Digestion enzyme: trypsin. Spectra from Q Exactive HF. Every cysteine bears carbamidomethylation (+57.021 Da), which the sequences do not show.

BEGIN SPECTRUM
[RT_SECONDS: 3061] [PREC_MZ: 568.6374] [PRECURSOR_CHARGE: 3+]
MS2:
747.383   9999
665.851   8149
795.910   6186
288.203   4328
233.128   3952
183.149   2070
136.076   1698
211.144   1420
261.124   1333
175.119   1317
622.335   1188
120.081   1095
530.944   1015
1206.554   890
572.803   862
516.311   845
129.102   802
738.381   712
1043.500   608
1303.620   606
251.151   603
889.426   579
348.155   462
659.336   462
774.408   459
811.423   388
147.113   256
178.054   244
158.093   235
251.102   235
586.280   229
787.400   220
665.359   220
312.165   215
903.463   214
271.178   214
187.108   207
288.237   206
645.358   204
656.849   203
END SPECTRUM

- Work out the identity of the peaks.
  [(175.119, "y1 +R"), (288.203, "y2 +I"), (516.311, "y4 +VE"), (645.358, "y5 +Q(deam)"), (889.426, "y7 +N(deam)E"), (572.803, "y9^2 +VR"), (622.335, "y10^2 +V"), (665.851, "y11^2 +S"), (747.383, "y12^2 +Y"), (795.910, "y13^2 +P"), (530.944, "y13^3"), (211.144, "b2 +LP"), (158.093, "y1-NH3"), (271.178, "y2-NH3"), (656.849, "y11-H2O^2"), (738.381, "y12-H2O^2"), (787.400, "y13-NH3^2"), (586.280, "b10-NH3^2"), (183.149, "a2"), (187.108, "int SV"), (233.128, "int PY-CO"), (251.102, "int YS"), (261.124, "int PY"), (348.155, "int PYS"), (136.076, "imm. Y")]

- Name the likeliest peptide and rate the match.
  LPYSVVRN(deam)EQ(deam)VEIR [very high, 99%]